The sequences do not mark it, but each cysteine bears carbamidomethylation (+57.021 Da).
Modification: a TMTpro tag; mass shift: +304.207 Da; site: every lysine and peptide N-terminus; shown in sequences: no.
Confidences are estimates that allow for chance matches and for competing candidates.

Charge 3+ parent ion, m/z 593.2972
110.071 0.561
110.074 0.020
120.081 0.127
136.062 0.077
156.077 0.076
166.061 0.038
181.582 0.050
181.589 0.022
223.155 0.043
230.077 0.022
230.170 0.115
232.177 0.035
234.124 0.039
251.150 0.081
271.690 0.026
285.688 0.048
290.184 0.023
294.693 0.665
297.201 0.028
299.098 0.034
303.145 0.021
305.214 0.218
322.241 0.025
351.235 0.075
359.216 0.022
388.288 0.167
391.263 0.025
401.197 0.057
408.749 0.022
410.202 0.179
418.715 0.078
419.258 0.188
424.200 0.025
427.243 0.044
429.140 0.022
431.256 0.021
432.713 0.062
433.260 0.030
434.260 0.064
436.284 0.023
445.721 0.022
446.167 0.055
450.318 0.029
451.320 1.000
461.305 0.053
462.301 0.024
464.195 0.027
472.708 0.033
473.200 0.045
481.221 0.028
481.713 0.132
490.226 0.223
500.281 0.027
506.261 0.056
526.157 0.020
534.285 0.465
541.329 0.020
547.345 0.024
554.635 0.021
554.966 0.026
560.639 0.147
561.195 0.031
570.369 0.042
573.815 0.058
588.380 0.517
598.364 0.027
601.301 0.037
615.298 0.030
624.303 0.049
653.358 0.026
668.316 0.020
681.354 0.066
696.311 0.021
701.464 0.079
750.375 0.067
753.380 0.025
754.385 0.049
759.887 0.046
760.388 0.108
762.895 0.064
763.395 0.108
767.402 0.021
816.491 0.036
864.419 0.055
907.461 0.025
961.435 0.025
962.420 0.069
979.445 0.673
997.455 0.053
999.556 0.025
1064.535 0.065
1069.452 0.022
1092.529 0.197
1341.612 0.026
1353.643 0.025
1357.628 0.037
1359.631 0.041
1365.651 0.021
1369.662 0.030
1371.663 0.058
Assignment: NDFS[Phospho]NDLHK
Confidence: 99%
Mods: phosphorylation on S4
Precursor mass error: +0.3 ppm
Backbone bonds with an ion: 7 of 8
Source protein: Malaria antigen (PF3D7_1325400, Q8IE65)
Residues: 412-420
Organism: Plasmodium falciparum
Observed mass: 1776.870 Da
Fragment assignments:
* 451.320 = y1
* 979.445 = b6-H3PO4
* 294.693 = y2²⁺
* 110.071 = imm H
* 588.380 = y2
* 534.285 = b2
* 305.214 = cleaved tag
* 1092.529 = b7-H3PO4
* 419.258 = b1
* 560.639 = precursor-H3PO4³⁺
* 120.081 = imm F
* 251.150 = int LH
* 701.464 = y3
* 351.235 = y3²⁺
* 750.375 = b4-H3PO4
* 681.354 = b3
* 573.815 = y7-H3PO4²⁺
* 864.419 = b5-H3PO4
* 223.155 = int LH-CO
* 570.369 = y2-H2O
* 1359.631 = y8
* 816.491 = y4
* 615.298 = b8-H3PO4²⁺
* 500.281 = y6-H3PO4²⁺
* 1341.612 = y8-H2O
* 653.358 = a3
* 999.556 = y6-H3PO4
* 391.263 = a1
* 230.077 = int ND
* 408.749 = y4²⁺

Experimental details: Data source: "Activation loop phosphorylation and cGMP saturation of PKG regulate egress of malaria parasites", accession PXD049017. The sample under study is from Plasmodium falciparum 3D7. Sample conditions: strain: 3D7; material: schizonts; treatment: compound 2 for 2 h then washout for 15 min; extract: phosphopeptides (SMOAC TiO2 and Fe-NTA), high pH reversed-phase fraction; tmt mix: PKG-GFP control, pkg T695A and pkg T695E lines (rapamycin treated), 3 biological x 2 technical replicates; fraction: 4. The peptides result from digestion with trypsin. Note that the data were acquired on Orbitrap Eclipse with HCD fragmentation.